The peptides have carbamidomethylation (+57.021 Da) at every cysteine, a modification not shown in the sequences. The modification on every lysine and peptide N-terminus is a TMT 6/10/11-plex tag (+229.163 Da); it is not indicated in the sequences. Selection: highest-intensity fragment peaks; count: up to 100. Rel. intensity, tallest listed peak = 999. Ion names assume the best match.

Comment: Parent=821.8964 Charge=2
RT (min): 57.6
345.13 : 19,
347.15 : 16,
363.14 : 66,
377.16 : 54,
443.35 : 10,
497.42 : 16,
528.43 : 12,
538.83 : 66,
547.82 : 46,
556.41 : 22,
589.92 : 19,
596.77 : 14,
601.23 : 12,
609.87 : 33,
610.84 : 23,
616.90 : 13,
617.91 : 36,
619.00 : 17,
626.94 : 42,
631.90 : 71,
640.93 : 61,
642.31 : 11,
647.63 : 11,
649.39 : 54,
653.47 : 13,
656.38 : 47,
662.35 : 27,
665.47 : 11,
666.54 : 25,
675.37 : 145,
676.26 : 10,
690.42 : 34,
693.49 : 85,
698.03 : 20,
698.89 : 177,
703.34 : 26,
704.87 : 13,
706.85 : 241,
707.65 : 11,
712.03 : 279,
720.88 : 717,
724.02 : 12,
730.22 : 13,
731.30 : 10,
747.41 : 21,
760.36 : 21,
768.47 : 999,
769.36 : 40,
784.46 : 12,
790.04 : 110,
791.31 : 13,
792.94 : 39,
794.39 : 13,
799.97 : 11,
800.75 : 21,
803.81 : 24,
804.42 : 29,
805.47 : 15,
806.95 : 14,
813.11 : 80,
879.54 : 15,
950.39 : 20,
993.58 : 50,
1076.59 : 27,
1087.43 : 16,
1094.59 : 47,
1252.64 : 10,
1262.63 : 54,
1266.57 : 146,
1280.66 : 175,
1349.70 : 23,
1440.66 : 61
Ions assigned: 720.88 b10²⁺, 712.03 b10-H2O²⁺, 1280.66 b9, 675.37 b4-H2O, 693.49 b4, 813.11 precursor-H2O²⁺, 363.14 y3, 1440.66 b10, 1262.63 b9-H2O, 993.58 b7, 1094.59 b8, 547.82 b8²⁺, 804.42 b5-H2O, 1076.59 b8-H2O, 556.41 b3, 747.41 y6-NH3, 879.54 b6, 676.26 b4-H2O 13C
Peptide: VNLHEGNTWCPS - high, 99%
Modified residues: only the fixed ones
Calculated mass: 1641.7772 Da
Bond coverage: 7 of 11
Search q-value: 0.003
Species: Homo sapiens
Precursor neutral mass: 1641.778 Da
Peptide ends: one end was not made by the enzyme

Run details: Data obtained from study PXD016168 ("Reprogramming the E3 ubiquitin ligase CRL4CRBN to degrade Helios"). In terms of species, the sample is from Homo sapiens. Urea lysis, reduction/alkylation, methanol/chloroform precipitation, LysC/trypsin digestion, TMT 11-plex labelling, high-pH reversed-phase fractionation into 24 pooled fractions; nanoLC 190 min gradient on Orbitrap Fusion Lumos. Experimental condition: run type: fraction series; strain: Jurkat; material: cells; health: T-cell acute lymphoblastic leukemia cell line; time: 4 hours; tmt channels: vehicle (DMSO) x3, ALV1 1 µM, ALV2 1 µM; fraction: 6. The sample was digested using trypsin. These are CID spectra acquired on Orbitrap Fusion Lumos. Low-resolution MS/MS; allow 0.5 m/z on fragment masses.